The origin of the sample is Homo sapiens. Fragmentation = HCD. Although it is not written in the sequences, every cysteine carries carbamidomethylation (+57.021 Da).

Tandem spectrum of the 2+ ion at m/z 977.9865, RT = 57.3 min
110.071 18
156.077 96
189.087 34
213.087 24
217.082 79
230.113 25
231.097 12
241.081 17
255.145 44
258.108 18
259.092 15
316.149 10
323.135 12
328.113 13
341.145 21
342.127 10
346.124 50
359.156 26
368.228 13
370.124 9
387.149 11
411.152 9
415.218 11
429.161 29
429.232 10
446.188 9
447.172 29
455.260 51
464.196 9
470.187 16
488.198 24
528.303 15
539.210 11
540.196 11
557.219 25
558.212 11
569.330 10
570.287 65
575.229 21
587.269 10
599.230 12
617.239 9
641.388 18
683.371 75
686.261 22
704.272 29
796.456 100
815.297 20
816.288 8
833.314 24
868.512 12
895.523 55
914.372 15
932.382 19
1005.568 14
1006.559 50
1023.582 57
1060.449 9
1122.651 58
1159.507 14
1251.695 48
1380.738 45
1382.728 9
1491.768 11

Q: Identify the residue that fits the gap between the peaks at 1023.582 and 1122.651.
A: A difference of 99.069 is observed; it matches valine (V), residue mass 99.068.

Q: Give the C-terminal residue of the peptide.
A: Histidine, i.e. H.

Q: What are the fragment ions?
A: y1 156.08; y2 255.15; y3 368.23; y4 455.26; y5 570.29; y6 683.37; y7 796.46; y8 895.52; y9 1023.58; y10 1122.65; y11 1251.70; y12 1380.74; b2 217.08; b3 346.12; b4 447.17; b5 575.23; b6 704.27; b7 833.31; b8 932.38; b9 1060.45; b10 1159.51; y9-H2O 1005.57; y9-NH3 1006.56; y13-NH3 1491.77; b3-H2O 328.11; b4-H2O 429.16; b5-H2O 557.22; b6-H2O 686.26; b7-H2O 815.30; b7-NH3 816.29; b8-H2O 914.37; a2 189.09; internal ET-H2O 213.09; internal TQ 230.11; internal ET 231.10; internal EE-H2O 241.08; internal QE 258.11; internal EE 259.09; internal LDS 316.15; internal ETQ-H2O 341.15; internal ETQ 359.16; internal QEE 387.15; internal DSLV 415.22; internal LLDS 429.23; internal EETQ 488.20; H immonium 110.07

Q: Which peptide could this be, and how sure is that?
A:
1) SEETQEEVQVLLDSLVH (secure, 99%)